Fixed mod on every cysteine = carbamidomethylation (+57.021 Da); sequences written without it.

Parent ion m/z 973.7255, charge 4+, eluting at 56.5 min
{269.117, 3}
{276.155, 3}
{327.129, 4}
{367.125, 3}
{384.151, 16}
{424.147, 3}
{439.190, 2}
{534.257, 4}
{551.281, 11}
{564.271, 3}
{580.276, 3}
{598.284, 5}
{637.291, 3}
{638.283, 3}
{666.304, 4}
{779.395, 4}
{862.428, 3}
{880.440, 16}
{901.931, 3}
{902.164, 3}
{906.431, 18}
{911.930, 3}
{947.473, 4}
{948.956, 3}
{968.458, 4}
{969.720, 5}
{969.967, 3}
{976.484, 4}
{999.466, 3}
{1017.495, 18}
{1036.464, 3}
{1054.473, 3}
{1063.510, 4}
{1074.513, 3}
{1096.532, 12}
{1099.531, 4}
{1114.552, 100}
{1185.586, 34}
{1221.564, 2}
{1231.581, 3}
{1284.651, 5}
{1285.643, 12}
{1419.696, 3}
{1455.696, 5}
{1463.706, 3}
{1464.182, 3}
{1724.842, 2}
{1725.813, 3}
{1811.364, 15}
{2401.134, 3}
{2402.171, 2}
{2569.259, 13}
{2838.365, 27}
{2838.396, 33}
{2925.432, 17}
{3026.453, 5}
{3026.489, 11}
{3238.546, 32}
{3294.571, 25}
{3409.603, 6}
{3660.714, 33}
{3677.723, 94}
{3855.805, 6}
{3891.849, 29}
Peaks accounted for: 276.155 -> y2, 327.129 -> int PND, 384.151 -> int GPND, 534.257 -> y4-NH3, 551.281 -> y4, 564.271 -> int PHTID, 580.276 -> b6-H2O, 598.284 -> b6, 637.291 -> b7-H2O, 638.283 -> b7-NH3, 666.304 -> y5, 779.395 -> y6, 862.428 -> y7-H2O, 880.440 -> y7, 968.458 -> y18^2, 969.967 -> b20-H2O^2, 1017.495 -> y8, 1036.464 -> b11-H2O, 1054.473 -> b11, 1074.513 -> y20^2, 1096.532 -> y9-H2O, 1114.552 -> y9, 1185.586 -> y10, 1284.651 -> y11, 1419.696 -> y27^2, 2401.134 -> y22, 2569.259 -> y24, 2838.396 -> y27, 2925.432 -> y28, 3026.489 -> y29, 3294.571 -> y32, 3409.603 -> y33, 3660.714 -> y36-NH3, 3677.723 -> y36, 3891.849 -> p
Candidate peptides:
- TLGPNDGPNTSPTAPAPRPDSTTASGFVAPHTIDQFEK (99%)
Mass error: +0.5 ppm
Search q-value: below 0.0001
Precursor neutral mass: 3890.873 Da

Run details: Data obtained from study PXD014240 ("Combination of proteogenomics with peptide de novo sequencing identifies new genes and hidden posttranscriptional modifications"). Species: Sordaria macrospora. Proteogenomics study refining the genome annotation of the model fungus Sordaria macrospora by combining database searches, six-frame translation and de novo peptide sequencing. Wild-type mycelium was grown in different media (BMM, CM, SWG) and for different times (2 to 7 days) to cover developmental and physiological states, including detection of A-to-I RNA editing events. The sample: strain: R19027 (wild type); genotype: wild type; genome: PRJNA391581; material: mycelium; time: 7 days; medium: BMM liquid medium; method: trypsin digestion, pH 8. Protease for the digest: trypsin.